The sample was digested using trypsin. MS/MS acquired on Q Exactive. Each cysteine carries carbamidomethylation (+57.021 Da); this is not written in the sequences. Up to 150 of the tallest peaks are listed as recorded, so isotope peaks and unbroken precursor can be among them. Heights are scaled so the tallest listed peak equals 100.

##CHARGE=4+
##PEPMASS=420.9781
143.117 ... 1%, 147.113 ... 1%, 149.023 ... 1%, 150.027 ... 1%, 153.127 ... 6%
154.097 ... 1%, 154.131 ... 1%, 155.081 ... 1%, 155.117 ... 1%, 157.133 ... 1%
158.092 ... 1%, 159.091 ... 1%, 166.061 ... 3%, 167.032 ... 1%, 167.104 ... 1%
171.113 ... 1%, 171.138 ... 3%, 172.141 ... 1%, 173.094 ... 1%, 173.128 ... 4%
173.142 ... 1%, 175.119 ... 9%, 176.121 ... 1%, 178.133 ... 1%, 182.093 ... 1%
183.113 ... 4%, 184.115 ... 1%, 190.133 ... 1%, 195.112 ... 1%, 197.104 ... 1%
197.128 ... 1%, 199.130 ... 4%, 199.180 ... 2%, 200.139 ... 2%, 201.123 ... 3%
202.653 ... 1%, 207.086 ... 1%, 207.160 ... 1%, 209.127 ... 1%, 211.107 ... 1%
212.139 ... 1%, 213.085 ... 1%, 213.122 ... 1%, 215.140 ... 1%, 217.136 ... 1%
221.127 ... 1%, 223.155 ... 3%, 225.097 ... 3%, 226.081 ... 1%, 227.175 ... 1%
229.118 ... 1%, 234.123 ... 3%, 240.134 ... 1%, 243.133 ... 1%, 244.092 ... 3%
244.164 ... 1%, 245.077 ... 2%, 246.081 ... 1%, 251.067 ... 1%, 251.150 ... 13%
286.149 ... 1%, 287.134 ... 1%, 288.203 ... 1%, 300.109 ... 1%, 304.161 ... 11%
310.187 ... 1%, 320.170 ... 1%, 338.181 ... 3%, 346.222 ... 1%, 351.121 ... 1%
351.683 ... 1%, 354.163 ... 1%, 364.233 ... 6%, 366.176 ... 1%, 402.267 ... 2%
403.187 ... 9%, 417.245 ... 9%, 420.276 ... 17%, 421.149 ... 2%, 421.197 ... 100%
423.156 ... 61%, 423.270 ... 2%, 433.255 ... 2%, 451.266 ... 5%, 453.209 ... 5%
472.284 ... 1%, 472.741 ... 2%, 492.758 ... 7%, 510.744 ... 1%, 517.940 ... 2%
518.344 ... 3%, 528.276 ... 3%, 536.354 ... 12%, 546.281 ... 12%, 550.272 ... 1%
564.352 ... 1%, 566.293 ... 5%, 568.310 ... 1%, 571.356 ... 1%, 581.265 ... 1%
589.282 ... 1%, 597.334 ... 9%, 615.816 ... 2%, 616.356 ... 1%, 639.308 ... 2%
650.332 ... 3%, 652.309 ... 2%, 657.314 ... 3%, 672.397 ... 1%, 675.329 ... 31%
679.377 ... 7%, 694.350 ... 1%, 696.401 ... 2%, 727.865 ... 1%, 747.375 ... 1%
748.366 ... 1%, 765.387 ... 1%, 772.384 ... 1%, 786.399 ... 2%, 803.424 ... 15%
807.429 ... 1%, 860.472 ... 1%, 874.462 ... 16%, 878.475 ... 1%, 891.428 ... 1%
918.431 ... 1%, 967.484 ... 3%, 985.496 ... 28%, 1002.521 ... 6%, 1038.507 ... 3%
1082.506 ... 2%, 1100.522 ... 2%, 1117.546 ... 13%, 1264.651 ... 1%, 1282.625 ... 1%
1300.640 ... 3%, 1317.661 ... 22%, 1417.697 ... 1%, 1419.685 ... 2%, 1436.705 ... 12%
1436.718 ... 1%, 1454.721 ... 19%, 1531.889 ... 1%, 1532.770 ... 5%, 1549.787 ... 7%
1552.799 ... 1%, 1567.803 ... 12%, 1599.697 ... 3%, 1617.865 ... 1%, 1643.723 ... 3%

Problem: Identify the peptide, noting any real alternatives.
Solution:
1. LLHSLDQAKEELER | 99%

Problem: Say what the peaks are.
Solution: 175.119 [y1] | 304.161 [y2] | 417.245 [y3] | 209.127 [y3²⁺] | 675.329 [y5] | 803.424 [y6] | 874.462 [y7] | 1002.521 [y8] | 1117.546 [y9] | 615.816 [y10²⁺] | 1317.661 [y11] | 1454.721 [y12] | 727.865 [y12²⁺] | 1567.803 [y13] | 227.175 [b2] | 364.233 [b3] | 451.266 [b4] | 564.352 [b5] | 679.377 [b6] | 807.429 [b7] | 878.475 [b8] | 568.310 [b10²⁺] | 1264.651 [b11] | 158.092 [y1-NH3] | 286.149 [y2-H2O] | 287.134 [y2-NH3] | 528.276 [y4-H2O] | 657.314 [y5-H2O] | 786.399 [y6-NH3] | 985.496 [y8-NH3] | 492.758 [y8-H2O²⁺] | 1100.522 [y9-NH3] | 550.272 [y9-H2O²⁺] | 1300.640 [y11-NH3] | 650.332 [y11-H2O²⁺] | 1436.718 [y12-H2O] | 1549.787 [y13-H2O] | 346.222 [b3-H2O] | 433.255 [b4-H2O] | 199.180 [a2] | 423.270 [a4] | 536.354 [a5] | 173.128 [int SL-CO] | 183.113 [int SL-H2O] | 197.104 [int HS-CO] | 200.139 [int AK] | 201.123 [int SL] | 207.086 [int HS-H2O] | 215.140 [int EL-CO] | 223.155 [int LH-CO] | 225.097 [int HS] | 229.118 [int LD] | 243.133 [int EL] | 244.092 [int DQ] | 251.150 [int LH] | 320.170 [int LHS-H2O] | 338.181 [int LHS] | 453.209 [int HSLD] | 176.121 [y1 iso1] | 184.115 [int SL-H2O iso1]

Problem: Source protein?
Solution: Laminin subunit alpha-5 (LAMA5, O15230), residues 2443 to 2456.

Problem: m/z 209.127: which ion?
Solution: m/z 209.127 represents y3²⁺, namely the last 3 residues (LER), charge 2+.

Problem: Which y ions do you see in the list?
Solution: y1, y2, y3, y5, y6, y7, y8, y9, y10, y11, y12 and y13.